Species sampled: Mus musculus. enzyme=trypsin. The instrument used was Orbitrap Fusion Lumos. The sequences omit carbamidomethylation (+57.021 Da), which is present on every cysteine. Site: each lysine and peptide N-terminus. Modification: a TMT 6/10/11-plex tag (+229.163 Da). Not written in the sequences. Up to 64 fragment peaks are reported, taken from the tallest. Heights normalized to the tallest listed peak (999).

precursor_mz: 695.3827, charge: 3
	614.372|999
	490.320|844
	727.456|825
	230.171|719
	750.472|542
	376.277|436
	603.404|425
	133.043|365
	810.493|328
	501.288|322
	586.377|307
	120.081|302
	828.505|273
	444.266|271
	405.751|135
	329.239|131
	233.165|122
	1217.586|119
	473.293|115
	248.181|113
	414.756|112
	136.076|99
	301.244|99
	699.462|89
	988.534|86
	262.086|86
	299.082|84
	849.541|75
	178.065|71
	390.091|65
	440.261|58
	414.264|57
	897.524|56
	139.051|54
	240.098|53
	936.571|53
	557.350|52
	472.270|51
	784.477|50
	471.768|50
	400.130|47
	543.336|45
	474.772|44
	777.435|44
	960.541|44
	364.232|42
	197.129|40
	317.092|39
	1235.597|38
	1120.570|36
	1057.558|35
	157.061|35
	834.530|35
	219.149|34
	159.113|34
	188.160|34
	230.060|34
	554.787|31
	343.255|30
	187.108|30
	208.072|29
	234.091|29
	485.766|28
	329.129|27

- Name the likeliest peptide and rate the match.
    VDGLLTCCSVFINK	confident, 99%

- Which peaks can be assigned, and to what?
  614.372 (b4), 490.320 (y2), 727.456 (b5), 230.171 (tag ion), 750.472 (y4), 376.277 (y1), 603.404 (y3), 133.043 (immonium C(cam)), 810.493 (b6-18), 501.288 (b3), 586.377 (y3-17), 120.081 (immonium F), 828.505 (b6), 444.266 (b2), 329.239 (b1), 1217.586 (b9-18), 473.293 (a3), 301.244 (a1), 699.462 (a5), 988.534 (b7), 262.086 (int. TC), 849.541 (y5), 936.571 (y6), 960.541 (a7), 1235.597 (b9), 159.113 (int. SV-28), 187.108 (int. SV), 234.091 (int. TC-28)

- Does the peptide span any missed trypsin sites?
  No, none.

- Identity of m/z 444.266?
  The identity of the m/z 444.266 peak is b2: the first 2 residues (VD), charge 1+.